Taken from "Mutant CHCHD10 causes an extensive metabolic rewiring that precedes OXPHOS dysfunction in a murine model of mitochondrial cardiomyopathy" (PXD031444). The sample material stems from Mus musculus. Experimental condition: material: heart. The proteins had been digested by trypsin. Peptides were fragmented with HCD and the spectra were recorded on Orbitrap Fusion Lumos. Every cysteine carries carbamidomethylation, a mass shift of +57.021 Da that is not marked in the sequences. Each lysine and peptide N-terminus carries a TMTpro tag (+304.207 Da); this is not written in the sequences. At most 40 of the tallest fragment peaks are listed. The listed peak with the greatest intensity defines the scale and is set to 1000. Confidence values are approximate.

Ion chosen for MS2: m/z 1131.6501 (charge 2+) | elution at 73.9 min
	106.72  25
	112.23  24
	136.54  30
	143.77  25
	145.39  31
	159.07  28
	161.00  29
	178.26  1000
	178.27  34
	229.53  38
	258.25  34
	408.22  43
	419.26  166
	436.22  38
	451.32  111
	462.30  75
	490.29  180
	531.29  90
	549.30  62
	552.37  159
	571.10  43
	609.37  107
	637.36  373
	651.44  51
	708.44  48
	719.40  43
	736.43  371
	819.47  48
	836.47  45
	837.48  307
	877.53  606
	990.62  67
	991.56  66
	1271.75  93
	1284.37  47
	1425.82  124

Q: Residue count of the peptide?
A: A total of 16 residues.

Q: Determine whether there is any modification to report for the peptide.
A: Negative.

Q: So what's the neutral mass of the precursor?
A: Computed: 2261.286 Da. Method: (m/z − 1.00728) × 2.

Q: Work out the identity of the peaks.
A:
  419.26 b1+
  436.22 int(PGPPS)
  451.32 y1+
  462.30 a2+
  490.29 b2+
  549.30 int(PGPPSI)
  552.37 y2+
  609.37 a3+
  637.36 b3+
  651.44 y3+
  708.44 a4+
  719.40 b4-NH3+
  736.43 b4+
  819.47 b5-H2O+
  837.48 b5+
  877.53 y5+
  990.62 y6+
  991.56 b7+
  1271.75 y9+
  1425.82 y11+

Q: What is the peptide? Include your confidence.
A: NAFVTPGPPSIPEVTK (confidence 99%)

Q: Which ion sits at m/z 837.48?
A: Identity of m/z 837.48: b5+ - the first 5 residues (NAFVT), charge 1+.

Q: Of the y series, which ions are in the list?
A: y1, y2, y3, y5, y6, y9 and y11.